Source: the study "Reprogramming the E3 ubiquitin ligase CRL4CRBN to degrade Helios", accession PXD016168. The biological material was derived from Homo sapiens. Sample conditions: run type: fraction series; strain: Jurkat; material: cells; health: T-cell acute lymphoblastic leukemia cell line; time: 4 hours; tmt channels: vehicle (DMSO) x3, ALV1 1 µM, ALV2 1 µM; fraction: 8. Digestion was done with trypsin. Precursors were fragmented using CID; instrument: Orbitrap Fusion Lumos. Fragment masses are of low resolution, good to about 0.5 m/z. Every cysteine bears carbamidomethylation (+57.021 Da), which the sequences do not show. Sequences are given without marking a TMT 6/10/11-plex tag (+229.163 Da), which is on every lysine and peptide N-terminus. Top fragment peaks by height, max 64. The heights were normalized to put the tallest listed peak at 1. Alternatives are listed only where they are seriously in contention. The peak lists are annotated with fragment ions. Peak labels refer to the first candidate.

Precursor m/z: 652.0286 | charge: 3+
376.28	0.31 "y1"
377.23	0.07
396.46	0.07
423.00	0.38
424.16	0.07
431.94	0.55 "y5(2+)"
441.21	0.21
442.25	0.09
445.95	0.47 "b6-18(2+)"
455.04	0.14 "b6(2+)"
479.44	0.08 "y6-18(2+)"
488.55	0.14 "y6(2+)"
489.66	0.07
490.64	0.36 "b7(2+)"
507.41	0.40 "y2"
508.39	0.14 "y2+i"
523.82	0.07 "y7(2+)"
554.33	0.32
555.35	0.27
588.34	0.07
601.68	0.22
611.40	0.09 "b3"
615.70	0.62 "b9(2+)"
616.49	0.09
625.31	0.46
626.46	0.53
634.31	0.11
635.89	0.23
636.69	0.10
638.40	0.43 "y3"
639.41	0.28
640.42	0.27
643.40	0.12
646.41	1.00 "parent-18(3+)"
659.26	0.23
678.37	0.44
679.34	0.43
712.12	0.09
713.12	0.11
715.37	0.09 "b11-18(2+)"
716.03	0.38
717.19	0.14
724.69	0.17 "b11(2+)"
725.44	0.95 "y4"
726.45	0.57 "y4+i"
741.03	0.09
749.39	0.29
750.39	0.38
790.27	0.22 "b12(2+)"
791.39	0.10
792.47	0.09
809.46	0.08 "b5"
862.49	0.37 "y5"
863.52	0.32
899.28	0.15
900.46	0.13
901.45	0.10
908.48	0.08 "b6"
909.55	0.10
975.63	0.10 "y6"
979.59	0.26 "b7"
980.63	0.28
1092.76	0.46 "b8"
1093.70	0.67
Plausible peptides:
  FSFPTVALHSMMK (confidence 0.99)
Formula: C85[13C]8H146N18[15N]2O21S2
Monoisotopic mass: 1953.0622 Da
Precursor mass error: +0.9 ppm
Share of listed intensity explained: 49%
Cleavages seen: 9 of 12
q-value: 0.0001
Protein: Probable ATP-dependent RNA helicase DDX49 (DDX49, Q9Y6V7)
Residues: 271-283
Residues the ladder does not order: F1-F3, P4-T5